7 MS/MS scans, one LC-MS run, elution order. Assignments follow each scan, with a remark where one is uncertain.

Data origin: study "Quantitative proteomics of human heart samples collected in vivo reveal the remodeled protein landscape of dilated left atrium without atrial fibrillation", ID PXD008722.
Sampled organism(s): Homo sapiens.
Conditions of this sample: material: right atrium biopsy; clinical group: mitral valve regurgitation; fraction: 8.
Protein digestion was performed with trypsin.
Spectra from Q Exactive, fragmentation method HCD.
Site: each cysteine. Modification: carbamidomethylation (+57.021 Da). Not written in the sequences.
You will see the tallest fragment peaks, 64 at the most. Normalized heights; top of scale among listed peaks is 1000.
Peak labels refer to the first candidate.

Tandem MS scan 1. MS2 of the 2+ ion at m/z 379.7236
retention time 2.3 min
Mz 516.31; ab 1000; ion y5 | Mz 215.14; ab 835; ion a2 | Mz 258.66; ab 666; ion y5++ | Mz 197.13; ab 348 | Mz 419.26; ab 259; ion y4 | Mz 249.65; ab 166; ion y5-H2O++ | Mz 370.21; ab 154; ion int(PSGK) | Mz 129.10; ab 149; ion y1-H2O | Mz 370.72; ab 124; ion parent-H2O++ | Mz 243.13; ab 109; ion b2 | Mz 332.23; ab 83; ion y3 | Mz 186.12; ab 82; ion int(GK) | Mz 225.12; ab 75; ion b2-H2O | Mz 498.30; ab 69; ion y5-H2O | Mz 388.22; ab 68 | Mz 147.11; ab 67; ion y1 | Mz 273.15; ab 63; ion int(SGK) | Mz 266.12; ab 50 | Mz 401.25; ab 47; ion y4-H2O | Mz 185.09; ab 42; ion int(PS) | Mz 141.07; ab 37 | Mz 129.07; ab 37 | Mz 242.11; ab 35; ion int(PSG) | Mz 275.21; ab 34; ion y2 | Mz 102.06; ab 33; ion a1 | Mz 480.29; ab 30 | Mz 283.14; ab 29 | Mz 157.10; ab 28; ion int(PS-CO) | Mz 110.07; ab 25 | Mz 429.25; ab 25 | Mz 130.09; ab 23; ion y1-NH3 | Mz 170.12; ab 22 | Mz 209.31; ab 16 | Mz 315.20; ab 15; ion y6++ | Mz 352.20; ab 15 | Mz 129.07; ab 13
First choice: ELPSGKK
Assignment confidence: secure, 99%

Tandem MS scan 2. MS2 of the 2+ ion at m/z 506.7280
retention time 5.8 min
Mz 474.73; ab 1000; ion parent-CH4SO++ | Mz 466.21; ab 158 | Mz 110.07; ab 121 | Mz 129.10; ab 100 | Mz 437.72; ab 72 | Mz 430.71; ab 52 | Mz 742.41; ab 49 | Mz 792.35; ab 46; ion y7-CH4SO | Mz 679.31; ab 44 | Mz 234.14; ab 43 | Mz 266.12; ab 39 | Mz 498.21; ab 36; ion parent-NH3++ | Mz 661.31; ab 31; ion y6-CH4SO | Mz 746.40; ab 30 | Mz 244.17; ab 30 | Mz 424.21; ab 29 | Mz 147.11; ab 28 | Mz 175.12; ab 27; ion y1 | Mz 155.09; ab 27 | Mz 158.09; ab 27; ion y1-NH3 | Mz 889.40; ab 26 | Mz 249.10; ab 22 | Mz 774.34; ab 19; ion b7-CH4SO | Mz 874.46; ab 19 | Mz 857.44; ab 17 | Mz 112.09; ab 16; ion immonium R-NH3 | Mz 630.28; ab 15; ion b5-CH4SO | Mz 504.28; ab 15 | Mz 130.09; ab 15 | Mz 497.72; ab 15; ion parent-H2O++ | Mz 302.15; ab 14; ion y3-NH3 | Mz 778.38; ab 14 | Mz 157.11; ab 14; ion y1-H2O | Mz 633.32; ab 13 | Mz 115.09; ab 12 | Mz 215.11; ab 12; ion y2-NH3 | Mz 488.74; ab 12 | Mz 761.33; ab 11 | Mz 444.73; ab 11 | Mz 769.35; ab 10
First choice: RMM[Oxidation]MQSGR
Assignment confidence: outside chance, 25%
Alternatives: RMMM[Oxidation]QSGR (outside chance, 25%); RM[Oxidation]MMQSGR (outside chance, 10%)
The site of the modification is ambiguous.

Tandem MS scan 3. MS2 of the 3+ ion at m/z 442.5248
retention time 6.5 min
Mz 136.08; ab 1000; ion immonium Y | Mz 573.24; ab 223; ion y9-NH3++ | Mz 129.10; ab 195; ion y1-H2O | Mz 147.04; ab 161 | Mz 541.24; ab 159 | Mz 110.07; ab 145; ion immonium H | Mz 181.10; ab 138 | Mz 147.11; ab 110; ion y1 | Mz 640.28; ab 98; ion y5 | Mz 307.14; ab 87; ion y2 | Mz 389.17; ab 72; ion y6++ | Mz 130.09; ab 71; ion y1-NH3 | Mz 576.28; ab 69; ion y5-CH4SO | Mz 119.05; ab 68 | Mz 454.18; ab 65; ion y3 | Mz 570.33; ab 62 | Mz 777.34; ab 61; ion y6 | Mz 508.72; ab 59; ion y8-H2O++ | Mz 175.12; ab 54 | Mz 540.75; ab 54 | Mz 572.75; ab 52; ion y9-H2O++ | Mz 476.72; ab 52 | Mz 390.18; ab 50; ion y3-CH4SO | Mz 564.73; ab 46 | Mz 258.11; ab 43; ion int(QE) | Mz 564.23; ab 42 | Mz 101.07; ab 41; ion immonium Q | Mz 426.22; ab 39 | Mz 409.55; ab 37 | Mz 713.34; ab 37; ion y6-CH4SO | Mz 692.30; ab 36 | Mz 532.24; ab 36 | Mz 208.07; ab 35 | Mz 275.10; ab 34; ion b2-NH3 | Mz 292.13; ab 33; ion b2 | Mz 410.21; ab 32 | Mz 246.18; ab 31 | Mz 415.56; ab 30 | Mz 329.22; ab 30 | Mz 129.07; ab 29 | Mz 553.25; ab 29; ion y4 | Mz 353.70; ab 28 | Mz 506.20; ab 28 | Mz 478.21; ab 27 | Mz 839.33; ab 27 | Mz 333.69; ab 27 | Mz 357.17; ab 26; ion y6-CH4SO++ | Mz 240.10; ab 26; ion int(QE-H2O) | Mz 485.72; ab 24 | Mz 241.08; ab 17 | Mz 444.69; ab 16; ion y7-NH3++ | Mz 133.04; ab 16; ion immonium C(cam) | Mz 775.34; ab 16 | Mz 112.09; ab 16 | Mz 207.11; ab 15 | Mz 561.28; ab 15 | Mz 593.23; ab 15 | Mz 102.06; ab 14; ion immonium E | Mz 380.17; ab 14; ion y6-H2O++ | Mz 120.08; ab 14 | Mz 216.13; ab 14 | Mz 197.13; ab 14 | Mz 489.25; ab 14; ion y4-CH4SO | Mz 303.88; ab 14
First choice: YQEQHSVM[Oxidation]CK
Assignment confidence: secure, 99%
Species: Homo sapiens

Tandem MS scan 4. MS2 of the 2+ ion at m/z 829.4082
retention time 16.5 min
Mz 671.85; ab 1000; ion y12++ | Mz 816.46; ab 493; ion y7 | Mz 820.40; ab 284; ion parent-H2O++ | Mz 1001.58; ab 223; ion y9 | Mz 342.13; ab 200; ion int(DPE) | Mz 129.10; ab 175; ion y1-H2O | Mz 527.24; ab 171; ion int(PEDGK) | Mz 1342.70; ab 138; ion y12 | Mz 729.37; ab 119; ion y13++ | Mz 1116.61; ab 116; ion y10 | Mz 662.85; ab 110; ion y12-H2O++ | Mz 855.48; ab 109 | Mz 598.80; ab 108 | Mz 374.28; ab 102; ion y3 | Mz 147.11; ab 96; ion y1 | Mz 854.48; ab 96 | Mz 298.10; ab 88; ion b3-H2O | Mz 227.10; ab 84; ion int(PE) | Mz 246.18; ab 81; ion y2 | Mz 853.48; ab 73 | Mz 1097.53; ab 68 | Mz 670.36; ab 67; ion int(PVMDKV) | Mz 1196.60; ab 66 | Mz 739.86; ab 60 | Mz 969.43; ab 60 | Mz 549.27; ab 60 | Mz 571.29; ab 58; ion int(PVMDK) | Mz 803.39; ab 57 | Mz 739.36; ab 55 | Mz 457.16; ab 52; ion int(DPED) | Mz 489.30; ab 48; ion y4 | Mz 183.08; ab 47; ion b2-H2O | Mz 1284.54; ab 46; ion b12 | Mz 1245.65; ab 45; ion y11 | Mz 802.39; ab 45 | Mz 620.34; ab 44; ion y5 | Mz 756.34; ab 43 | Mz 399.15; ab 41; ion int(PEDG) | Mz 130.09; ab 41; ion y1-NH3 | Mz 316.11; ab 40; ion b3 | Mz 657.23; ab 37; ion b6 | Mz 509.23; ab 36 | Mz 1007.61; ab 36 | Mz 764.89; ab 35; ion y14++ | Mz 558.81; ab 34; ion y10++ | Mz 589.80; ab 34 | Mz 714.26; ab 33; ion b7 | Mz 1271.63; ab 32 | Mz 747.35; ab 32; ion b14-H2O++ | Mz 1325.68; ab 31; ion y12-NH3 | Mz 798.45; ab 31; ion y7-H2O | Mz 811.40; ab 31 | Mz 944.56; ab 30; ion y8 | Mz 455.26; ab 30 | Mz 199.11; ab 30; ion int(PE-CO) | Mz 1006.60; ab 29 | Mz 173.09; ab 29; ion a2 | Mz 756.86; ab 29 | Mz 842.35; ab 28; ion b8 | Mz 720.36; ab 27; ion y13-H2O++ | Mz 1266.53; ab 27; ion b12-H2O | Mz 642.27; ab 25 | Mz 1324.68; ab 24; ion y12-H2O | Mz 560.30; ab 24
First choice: EADPEDGKPVMDKVK
Assignment confidence: secure, 99%
Species: Homo sapiens

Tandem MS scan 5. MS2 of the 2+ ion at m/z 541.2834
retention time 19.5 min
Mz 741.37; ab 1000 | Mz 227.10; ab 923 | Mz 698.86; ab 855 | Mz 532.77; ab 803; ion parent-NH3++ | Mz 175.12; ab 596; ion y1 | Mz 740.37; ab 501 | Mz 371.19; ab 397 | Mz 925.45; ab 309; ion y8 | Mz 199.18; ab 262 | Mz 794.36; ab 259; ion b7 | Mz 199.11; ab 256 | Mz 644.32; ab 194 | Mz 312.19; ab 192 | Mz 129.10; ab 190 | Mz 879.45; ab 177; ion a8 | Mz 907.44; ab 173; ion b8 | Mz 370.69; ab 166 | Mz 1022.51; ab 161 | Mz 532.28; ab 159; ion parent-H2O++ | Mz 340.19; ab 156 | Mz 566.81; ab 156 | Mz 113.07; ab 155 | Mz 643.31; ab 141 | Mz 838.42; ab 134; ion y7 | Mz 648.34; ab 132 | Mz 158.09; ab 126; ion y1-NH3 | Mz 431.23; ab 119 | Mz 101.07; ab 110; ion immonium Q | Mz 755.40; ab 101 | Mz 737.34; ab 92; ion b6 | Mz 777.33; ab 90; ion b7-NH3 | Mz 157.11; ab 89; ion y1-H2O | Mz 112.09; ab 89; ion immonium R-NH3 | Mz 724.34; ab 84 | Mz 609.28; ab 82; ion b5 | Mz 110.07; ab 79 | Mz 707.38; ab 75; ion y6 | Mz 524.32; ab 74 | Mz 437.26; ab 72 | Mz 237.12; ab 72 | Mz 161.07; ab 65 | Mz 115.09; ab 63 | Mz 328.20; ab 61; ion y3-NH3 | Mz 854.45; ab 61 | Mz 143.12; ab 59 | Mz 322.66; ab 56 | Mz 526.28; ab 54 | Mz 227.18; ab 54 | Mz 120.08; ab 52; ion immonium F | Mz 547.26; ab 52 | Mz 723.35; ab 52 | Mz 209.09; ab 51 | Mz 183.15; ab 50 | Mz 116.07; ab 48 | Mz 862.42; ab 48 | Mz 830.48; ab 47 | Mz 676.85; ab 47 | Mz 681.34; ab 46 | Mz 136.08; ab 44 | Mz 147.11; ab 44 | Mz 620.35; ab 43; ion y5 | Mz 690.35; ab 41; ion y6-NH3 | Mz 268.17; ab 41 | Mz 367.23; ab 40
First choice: RSMSFQGIR
Assignment confidence: secure, 99%
Species: Homo sapiens

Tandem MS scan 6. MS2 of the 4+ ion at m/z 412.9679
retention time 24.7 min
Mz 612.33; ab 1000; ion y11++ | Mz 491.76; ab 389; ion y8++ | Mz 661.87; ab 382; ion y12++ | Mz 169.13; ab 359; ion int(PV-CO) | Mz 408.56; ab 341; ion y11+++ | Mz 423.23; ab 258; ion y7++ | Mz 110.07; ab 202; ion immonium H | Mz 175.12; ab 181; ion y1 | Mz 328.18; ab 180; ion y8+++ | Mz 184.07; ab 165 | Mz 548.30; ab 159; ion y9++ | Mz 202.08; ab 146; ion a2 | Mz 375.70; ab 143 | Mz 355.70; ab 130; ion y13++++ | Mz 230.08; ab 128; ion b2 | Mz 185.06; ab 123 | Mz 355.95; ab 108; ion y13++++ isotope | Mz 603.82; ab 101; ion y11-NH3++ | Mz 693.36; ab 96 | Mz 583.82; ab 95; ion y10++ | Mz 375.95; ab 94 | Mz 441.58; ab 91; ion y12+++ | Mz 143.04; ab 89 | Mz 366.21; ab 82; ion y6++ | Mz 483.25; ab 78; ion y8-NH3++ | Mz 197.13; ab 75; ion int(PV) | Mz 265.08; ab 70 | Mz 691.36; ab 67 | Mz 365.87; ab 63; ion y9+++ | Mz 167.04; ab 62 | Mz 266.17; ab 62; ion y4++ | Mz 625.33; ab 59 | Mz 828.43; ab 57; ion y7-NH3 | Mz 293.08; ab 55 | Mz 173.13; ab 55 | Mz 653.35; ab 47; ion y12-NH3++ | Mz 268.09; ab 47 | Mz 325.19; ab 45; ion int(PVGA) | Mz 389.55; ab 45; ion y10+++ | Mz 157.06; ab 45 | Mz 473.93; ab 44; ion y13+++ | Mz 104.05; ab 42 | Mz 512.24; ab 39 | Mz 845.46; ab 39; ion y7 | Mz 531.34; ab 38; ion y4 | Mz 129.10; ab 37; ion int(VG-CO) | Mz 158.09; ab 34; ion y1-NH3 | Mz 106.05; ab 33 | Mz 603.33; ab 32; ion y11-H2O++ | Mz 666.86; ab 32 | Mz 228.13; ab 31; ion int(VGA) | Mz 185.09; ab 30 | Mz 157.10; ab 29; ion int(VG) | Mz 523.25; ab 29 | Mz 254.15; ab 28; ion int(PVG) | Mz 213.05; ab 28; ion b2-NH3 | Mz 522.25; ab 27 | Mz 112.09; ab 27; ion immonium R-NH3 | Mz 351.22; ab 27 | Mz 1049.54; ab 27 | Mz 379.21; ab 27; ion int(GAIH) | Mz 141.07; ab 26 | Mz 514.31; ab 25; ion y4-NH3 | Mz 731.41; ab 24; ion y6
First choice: NDPVGAIHNAESLRR
Assignment confidence: secure, 99%
Species: Homo sapiens

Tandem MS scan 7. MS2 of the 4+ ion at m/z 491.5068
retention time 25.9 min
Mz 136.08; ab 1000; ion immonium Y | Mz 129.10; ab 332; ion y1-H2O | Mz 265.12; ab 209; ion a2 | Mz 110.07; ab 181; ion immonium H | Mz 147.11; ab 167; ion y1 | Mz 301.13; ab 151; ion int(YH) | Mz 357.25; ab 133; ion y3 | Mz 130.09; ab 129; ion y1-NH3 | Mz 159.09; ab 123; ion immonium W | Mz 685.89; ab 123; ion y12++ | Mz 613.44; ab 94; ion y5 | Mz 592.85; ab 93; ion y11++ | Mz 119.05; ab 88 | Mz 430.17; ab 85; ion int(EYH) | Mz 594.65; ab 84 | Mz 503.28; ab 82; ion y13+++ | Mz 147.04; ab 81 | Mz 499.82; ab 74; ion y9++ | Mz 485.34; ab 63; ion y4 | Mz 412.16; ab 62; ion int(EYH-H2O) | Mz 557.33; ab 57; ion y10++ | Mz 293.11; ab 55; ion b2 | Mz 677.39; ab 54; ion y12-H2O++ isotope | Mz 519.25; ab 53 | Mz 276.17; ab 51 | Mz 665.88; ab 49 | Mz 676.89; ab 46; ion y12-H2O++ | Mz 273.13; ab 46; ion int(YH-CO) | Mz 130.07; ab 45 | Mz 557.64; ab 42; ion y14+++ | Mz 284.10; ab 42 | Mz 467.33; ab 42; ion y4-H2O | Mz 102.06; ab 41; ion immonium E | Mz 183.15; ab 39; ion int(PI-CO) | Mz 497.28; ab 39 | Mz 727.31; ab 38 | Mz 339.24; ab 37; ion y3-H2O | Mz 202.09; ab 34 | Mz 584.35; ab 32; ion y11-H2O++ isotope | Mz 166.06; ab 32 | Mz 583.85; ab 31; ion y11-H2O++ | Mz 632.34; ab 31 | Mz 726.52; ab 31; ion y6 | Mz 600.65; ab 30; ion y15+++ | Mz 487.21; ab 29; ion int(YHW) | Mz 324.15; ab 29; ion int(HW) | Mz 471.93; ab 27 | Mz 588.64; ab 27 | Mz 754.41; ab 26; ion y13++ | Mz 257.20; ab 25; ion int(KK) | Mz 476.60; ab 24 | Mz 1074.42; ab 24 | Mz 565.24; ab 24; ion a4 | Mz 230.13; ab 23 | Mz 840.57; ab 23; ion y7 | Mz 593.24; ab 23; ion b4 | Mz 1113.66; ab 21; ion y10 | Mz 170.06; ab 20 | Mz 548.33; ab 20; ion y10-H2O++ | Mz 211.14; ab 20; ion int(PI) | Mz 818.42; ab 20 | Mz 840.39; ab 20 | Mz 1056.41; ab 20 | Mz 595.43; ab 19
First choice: YEYHWADGTNIKKPIK
Assignment confidence: secure, 99%